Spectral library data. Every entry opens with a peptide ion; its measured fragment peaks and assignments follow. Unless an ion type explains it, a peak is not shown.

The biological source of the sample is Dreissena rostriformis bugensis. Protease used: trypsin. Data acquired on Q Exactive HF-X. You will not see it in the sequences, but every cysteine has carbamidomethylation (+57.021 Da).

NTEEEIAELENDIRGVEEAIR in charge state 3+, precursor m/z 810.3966
```
    102.055=11 (immonium E)
    175.119=21 (y1)
    188.103=18 (a2)
    198.087=10 (b2-H2O)
    199.072=7 (b2-NH3)
    201.124=11 (internal DI-CO)
    213.088=9 (internal TE-H2O)
    216.098=34 (b2)
    229.118=7 (internal DI)
    231.098=9 (internal TE)
    241.081=11 (internal EE-H2O)
    259.092=11 (internal EE)
    327.131=14 (b3-H2O)
    345.141=11 (b3)
    456.178=5 (b4-H2O)
    474.184=7 (b4)
    521.802=31 (y9^2)
    603.221=9 (b5)
    636.336=17 (y11^2)
    691.860=7 (y12-H2O^2)
    700.854=10 (y12^2)
    757.402=25 (y13^2)
    812.913=5 (y14-H2O^2)
    821.926=36 (y14^2)
    857.443=100 (y15^2)
    913.980=39 (y16^2)
    969.492=10 (y17-H2O^2)
    978.507=39 (y17^2)
    1034.027=7 (y18-H2O^2)
    1034.525=15 (y18-NH3^2)
    1043.024=43 (y18^2)
    1099.046=11 (y19-NH3^2)
    1107.558=31 (y19^2)
```
Confidence: 0.99

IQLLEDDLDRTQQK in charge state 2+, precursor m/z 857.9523
```
    101.071=4 (immonium Q)
    129.102=21 (y1-H2O)
    130.086=7 (y1-NH3)
    147.112=12 (y1)
    199.180=6 (internal LL-CO)
    214.155=8 (a2)
    225.123=14 (b2-NH3)
    227.175=6 (internal LL)
    242.150=100 (b2)
    257.160=5 (y2-H2O)
    258.145=8 (y2-NH3)
    275.170=4 (y2)
    338.208=5 (b3-NH3)
    355.234=44 (b3)
    468.318=5 (b4)
    680.832=4 (y11^2)
    681.337=6 (y11^2 isotope)
    728.867=4 (y12-NH3^2)
    737.381=18 (y12^2)
    758.381=11 (y6-NH3)
    775.402=7 (y6)
    792.395=6 (y13-H2O^2)
    792.896=15 (y13-NH3^2)
    801.406=10 (y13^2)
    848.946=5 (precursor-H2O^2)
    888.485=16 (y7)
    986.483=4 (y8-NH3)
    1003.515=23 (y8)
    1101.510=7 (y9-NH3)
    1118.541=23 (y9)
    1229.588=11 (y10-H2O)
    1230.574=10 (y10-NH3)
    1247.585=40 (y10)
    1342.646=3 (y11-H2O)
    1343.643=5 (y11-NH3)
    1360.667=30 (y11)
    1440.743=6 (b12)
    1455.733=4 (y12-H2O)
    1456.704=4 (y12-NH3)
    1473.755=31 (y12)
```
Confidence: 0.99